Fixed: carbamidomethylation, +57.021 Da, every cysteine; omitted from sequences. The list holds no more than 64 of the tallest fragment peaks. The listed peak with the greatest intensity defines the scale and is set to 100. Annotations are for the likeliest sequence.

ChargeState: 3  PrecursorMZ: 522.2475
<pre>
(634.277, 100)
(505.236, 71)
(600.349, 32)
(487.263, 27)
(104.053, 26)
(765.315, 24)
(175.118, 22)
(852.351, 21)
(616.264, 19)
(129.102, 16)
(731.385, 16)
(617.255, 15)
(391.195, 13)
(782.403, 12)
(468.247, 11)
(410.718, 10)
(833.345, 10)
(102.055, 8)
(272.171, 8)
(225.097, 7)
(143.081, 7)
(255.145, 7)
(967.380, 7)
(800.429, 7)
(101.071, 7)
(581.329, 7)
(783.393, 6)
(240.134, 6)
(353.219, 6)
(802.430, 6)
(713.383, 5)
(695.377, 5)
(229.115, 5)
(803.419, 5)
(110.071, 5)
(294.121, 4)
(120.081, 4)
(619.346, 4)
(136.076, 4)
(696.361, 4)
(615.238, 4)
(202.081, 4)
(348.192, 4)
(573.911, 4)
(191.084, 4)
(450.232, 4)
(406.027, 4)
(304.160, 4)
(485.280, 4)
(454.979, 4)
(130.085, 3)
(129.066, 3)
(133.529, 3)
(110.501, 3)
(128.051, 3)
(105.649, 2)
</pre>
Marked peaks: 634.277 = y(5) | 505.236 = y(4) | 104.053 = imm. M | 765.315 = y(6) | 175.118 = y(1) | 852.351 = y(7) | 616.264 = y(5)-H2O | 617.255 = y(5)-NH3 | 391.195 = y(3) | 782.403 = b(7)-H2O | 468.247 = b(4)-NH3 | 102.055 = imm. E | 967.380 = y(8) | 800.429 = b(7) | 101.071 = a(1) | 581.329 = b(5)-NH3 | 783.393 = b(7)-NH3 | 240.134 = b(2)-NH3 | 353.219 = b(3)-NH3 | 713.383 = b(6) | 695.377 = b(6)-H2O | 120.081 = b(2)-H2O++ | 696.361 = b(6)-NH3 | 202.081 = int(NS) | 348.192 = b(6)-H2O++ | 304.160 = y(2) | 485.280 = b(4)
Best match: QKIDLDSMENSER
Estimated confidence: 99%
Also possible: -
Modifications: none
Precursor error: +0.5 ppm
Intensity explained: 66%
Bond coverage: 9 of 12
Order not fixed by the main ion series: Q1-D4

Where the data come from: The digestion used trypsin. Mass spectrometer used: Orbitrap Fusion Lumos.